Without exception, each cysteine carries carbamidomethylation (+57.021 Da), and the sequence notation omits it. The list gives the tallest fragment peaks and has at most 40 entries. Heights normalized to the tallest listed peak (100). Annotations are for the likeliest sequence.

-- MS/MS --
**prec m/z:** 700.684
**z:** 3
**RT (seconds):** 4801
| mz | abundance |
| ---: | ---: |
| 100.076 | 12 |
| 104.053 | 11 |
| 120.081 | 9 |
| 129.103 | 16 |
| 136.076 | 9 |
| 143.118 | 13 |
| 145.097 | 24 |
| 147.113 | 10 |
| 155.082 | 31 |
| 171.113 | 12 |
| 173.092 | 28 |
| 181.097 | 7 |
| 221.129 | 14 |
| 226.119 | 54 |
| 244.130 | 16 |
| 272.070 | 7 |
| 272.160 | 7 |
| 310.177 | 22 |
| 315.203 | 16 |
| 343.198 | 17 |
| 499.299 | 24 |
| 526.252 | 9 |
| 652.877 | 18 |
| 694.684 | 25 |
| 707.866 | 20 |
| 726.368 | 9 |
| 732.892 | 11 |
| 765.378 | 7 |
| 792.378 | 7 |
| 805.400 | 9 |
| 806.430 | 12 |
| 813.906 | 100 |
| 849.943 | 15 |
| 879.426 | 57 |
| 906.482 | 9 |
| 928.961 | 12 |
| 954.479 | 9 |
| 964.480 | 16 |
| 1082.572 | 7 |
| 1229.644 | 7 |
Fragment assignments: y1 +K at 147.113 | y2 +Y at 310.177 | y4 +SE at 526.252 | y6 +SL at 726.368 | y8 +DI at 954.479 | y9 +K at 1082.572 | y10 +F at 1229.644 | y12(2+) +GQ at 707.866 | y13(2+) +D at 765.378 | y14(2+) +P at 813.906 | y15(2+) +M at 879.426 | y16(2+) +V at 928.961 | y17(2+) +A at 964.480 | b2 +AT at 173.092 | b3 +A at 244.130 | b4 +V at 343.198 | y1-H2O at 129.103 | y14-NH3(2+) at 805.400 | b2-H2O at 155.082 | b3-H2O at 226.119 | a2 at 145.097 | a4 at 315.203 | precursor-H2O(3+) at 694.684 | int. AV-CO at 143.118 | int. AV at 171.113 | int. TAV at 272.160 | immonium M at 104.053 | immonium F at 120.081 | immonium Y at 136.076
Assignment: ATAVMPDGQFKDISLSEYK
Est. probability: 99%
Alternative assignments: -
Formula: C93H146N22O31S | Monoisotopic mass: 2099.0245 Da | Share of listed intensity explained: 81% | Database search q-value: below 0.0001 | Protein: Peroxiredoxin-1 (Prdx1, P35700) | Species: Mus musculus

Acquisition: Species sampled: Mus musculus. Recorded for this sample: genotype: wild type; health: healthy. Proteins were subjected to digestion with trypsin. The peptide ions were fragmented by HCD; the mass spectrometer was Q Exactive HF-X.